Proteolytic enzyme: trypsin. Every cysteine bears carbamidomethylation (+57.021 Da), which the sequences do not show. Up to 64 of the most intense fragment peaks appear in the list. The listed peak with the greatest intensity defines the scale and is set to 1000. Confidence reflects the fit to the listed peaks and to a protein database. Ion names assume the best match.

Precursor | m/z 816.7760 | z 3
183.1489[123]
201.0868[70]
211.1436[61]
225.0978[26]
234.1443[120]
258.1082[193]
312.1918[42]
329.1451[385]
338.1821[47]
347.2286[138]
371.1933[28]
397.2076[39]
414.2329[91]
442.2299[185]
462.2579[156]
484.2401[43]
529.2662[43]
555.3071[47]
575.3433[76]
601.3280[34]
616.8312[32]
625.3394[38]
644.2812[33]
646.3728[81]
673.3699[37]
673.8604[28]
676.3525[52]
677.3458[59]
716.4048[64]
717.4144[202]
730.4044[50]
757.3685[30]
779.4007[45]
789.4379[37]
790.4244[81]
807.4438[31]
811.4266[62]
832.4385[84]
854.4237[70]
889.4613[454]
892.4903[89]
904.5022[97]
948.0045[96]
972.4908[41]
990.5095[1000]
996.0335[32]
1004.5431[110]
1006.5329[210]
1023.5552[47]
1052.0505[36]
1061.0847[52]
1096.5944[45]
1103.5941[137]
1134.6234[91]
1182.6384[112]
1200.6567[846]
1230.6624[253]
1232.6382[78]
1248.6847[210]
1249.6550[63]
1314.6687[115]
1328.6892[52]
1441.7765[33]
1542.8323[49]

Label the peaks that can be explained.
234.1443 = y2+, 347.2286 = y3+, 462.2579 = y4+, 575.3433 = y5+, 646.3728 = y6+, 717.4144 = y7+, 832.4385 = y8+, 889.4613 = y9+, 990.5095 = y10+, 1103.5941 = y11+, 1200.6567 = y12+, 258.1082 = b3+, 329.1451 = b4+, 442.2299 = b5+, 555.3071 = b6+, 779.4007 = b8+, 892.4903 = b9+, 1006.5329 = b10+, 1134.6234 = b11+, 1248.6847 = b12+, 673.3699 = b13++, 972.4908 = y10-H2O+, 1182.6384 = y12-H2O+, 1230.6624 = b12-H2O+, 1328.6892 = b13-NH3+, 1441.7765 = b14-NH3+, 1542.8323 = b15-NH3+, 414.2329 = a5+, 183.1489 = int. PL-CO, 201.0868 = int. AE, 211.1436 = int. PL, 225.0978 = int. SH, 312.1918 = int. PLT, 338.1821 = int. LSH, 371.1933 = int. DAAI, 484.2401 = int. PLTGD

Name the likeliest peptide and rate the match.
1) GAEAILSHLNKNPLTGDAAIDLSK | 99%

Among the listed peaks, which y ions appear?
y2, y3, y4, y5, y6, y7, y8, y9, y10, y11 and y12.

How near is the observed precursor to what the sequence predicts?
Taking 816.7746 as the calculated m/z, the error equals +1.7 ppm.

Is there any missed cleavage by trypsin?
1, after K11.